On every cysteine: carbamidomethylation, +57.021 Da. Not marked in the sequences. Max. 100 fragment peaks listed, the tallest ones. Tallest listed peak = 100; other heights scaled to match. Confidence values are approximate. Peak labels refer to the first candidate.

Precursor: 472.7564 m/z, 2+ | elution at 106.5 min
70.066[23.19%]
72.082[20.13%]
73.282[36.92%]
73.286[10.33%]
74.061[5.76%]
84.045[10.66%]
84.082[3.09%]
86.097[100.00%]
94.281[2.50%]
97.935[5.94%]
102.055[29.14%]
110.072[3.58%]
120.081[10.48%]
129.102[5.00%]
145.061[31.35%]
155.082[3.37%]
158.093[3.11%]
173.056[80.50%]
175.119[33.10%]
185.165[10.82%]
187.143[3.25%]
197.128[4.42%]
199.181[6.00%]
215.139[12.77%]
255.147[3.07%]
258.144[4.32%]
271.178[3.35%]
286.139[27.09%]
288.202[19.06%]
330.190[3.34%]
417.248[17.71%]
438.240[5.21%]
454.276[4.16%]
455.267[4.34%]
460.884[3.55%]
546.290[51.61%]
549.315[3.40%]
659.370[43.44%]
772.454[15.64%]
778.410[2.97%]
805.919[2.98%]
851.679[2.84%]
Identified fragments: 175.119 = y1 +R, 288.202 = y2 +I, 417.248 = y3 +E, 546.290 = y4 +E, 659.370 = y5 +L, 330.190 = y5 2+, 286.139 = b3 +LGD, 158.093 = y1-NH3, 271.178 = y2-NH3, 258.144 = a3, 145.061 = int GD-CO, 173.056 = int GD, 84.045 = imm(E-H2O), 86.097 = imm(L/I), 102.055 = imm(E)
Interpretation: LGDLEEIR
Confidence in the match: confident, 99%
Modifications: none
Molecular formula: C40H69N11O15
Precursor mass error: +0.8 ppm
Bonds covered: 5 of 7
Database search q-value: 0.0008
Measured neutral mass: 943.498 Da
Order not fixed by the main ion series: L1-D3

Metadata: Material from Nematostella vectensis was analysed. The peptides come from proteins digested with trypsin. Which instrument and fragmentation? Q Exactive and HCD.